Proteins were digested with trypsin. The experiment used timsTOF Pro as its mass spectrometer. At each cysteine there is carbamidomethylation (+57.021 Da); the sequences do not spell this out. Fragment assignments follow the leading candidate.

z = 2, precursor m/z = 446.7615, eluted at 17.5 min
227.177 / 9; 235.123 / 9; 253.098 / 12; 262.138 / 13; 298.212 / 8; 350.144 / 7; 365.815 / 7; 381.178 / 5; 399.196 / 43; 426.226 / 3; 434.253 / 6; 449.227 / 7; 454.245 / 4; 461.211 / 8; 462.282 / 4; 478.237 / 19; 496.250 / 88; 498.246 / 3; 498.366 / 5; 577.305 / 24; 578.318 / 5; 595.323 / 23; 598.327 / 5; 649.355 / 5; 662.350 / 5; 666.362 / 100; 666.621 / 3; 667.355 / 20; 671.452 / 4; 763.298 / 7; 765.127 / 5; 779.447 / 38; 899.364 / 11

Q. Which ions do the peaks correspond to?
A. 262.138 [y2 +DK], 399.196 [y3 +H], 496.250 [y4 +P], 595.323 [y5 +V], 666.362 [y6 +A], 779.447 [y7 +L], 227.177 [b2 +LL], 298.212 [b3 +A], 478.237 [y4-H2O], 577.305 [y5-H2O], 350.144 [PHD internal]

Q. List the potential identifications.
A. LLAVPHDK [confident]

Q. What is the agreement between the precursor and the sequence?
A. From the calculated m/z, 446.7662, an error of -10.5 ppm follows.